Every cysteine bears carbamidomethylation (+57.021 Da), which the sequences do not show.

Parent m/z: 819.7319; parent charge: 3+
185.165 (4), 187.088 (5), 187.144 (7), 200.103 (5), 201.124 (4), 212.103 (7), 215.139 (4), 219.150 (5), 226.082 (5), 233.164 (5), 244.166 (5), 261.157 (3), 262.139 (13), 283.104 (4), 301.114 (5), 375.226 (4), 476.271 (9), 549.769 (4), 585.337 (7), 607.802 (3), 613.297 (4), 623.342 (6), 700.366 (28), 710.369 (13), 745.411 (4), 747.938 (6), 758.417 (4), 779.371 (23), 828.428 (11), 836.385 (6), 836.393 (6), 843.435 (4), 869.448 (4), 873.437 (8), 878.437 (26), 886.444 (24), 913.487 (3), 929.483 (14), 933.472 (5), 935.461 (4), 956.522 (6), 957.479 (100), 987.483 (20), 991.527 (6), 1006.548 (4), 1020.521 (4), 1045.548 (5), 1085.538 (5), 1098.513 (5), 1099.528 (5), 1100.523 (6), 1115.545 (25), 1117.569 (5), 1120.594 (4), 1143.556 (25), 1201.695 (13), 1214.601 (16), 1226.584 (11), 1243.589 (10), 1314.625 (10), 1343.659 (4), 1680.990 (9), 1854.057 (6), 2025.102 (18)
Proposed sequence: RTVLDDWAWAQQNYSFTIDK
Posterior probability: 0.99
Alternative assignments: none close
Calculated monoisotopic mass: 2456.1761 Da
Precursor error: -0.9 ppm
Explained intensity: 61%
Bond coverage: 15 of 19
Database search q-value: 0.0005
Protein match: Peptidase family M1 (SAMN05444388_101750, A0A1M5H924)
Species: Flavobacterium johnsoniae
Observed mass: 2456.174 Da
Stretches of unproven order: R1-T2, V3-D5, D19-K20
Interpreted peaks: 957.479 b8; 700.366 b6; 1143.556 b9; 1115.545 y9; 886.444 b7; 987.483 y8; 1214.601 b10; 929.483 a8; 262.139 y2; 710.369 y6; 1226.584 y10-NH3; 1314.625 y11; 1243.589 y10; 476.271 y4; 873.437 y7; 187.144 int(TI-CO); 585.337 b5; 623.342 y5; 1100.523 y18 2+; 1098.513 b18 2+; 200.103 int(AQ); 201.124 int(TV); 215.139 int(TI); 613.297 y10-H2O 2+; 375.226 y3; 549.769 y9-NH3 2+; 607.802 b10 2+

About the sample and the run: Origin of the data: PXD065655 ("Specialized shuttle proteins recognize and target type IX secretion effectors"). Organism of origin: Flavobacterium johnsoniae. Experimental condition: strain: CJ1827 (streptomycin-resistant derivative of ATCC 17061); material: cell lysate; medium: Casitone Yeast Extract (CYE); extract: anti-GFP co-immunoprecipitation after DSSO cross-linking. Cleaved with trypsin. The instrument used was Q Exactive Plus. Fragment m/z values are singly charged equivalents where a charge could be assigned, and as recorded otherwise.